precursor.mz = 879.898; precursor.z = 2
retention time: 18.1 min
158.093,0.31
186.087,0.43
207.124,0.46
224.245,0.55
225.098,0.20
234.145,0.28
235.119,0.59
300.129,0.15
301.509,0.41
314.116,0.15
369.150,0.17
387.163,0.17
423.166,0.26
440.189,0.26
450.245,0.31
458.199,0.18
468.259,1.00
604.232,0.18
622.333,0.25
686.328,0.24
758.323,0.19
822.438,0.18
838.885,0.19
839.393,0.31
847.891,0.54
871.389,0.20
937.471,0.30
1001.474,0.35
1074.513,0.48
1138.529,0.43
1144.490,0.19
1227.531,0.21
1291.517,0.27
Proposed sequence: NANSAYHDTVAM[Oxidation]PHSK
Probability: 0.99
Mods: oxidation on M12
Bonds covered: 10 of 15
Precursor neutral mass: 1757.781 Da
Residues whose order the peaks leave open: N1-A2, D8-V10, P13-H14, S15-K16
Peaks accounted for:
158.093,0.31 <a2>
186.087,0.43 <b2>
207.124,0.46 <int PH-CO>
224.245,0.55 <?>
225.098,0.20 <int HS>
234.145,0.28 <y2>
235.119,0.59 <int PH>
300.129,0.15 <b3>
301.509,0.41 <?>
314.116,0.15 <?>
369.150,0.17 <b4-H2O>
387.163,0.17 <b4>
423.166,0.26 <?>
440.189,0.26 <b5-H2O>
450.245,0.31 <y4-H2O>
458.199,0.18 <b5>
468.259,1.00 <y4>
604.232,0.18 <b6-NH3>
622.333,0.25 <y6-CH4SO>
686.328,0.24 <y6>
758.323,0.19 <b7>
822.438,0.18 <?>
838.885,0.19 <?>
839.393,0.31 <?>
847.891,0.54 <?>
871.389,0.20 <prec-NH3²⁺>
937.471,0.30 <y9-CH4SO>
1001.474,0.35 <y9>
1074.513,0.48 <?>
1138.529,0.43 <y10>
1144.490,0.19 <b11>
1227.531,0.21 <b12-CH4SO>
1291.517,0.27 <?>

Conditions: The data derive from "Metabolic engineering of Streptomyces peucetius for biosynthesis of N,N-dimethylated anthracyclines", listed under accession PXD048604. The sample was taken from Streptomyces peucetius subsp. caesius. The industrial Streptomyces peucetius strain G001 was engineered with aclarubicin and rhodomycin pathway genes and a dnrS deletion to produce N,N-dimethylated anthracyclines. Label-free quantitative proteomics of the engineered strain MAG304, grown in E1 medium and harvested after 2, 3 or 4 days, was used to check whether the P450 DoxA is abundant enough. Peptides were generated by digestion with trypsin. Spectra from Q Exactive HF, fragmentation method HCD.